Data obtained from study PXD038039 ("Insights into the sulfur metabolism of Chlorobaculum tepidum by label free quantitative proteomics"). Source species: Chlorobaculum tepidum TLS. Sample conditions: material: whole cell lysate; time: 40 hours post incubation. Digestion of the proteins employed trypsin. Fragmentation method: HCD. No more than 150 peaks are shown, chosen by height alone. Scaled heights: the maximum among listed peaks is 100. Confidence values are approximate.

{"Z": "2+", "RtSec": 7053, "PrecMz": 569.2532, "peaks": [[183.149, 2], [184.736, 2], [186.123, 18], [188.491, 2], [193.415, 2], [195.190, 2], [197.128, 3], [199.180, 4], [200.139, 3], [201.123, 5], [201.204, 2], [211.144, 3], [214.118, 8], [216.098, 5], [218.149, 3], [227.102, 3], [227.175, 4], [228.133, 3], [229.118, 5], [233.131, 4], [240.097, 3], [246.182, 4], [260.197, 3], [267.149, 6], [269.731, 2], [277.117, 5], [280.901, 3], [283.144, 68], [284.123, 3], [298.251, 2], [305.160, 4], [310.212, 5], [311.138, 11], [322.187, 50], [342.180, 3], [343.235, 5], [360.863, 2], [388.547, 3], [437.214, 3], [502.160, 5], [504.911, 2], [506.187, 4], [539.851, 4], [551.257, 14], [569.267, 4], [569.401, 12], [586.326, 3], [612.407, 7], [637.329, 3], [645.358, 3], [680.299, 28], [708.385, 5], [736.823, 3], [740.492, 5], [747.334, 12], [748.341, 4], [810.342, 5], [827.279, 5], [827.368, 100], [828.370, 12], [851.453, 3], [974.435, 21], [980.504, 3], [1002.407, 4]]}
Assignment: YFFENDFR (99%)
PTMs: none
Calculated monoisotopic mass: 1136.4927 Da
Precursor error: -0.8 ppm
Share of listed intensity explained: 60%
Cleavages seen: 6 of 7
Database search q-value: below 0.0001
Protein's organism: Chlorobaculum tepidum
Precursor neutral mass: 1136.492 Da
Residues the ladder does not order: F7-R8
Annotated peaks:
277.117 → internal FE
283.144 → a2
305.160 → y2-NH3
311.138 → b2
322.187 → y2
437.214 → y3
506.187 → internal FEND
551.257 → y4
680.299 → y5
810.342 → y6-NH3
827.368 → y6
828.370 → y6 M+1
974.435 → y7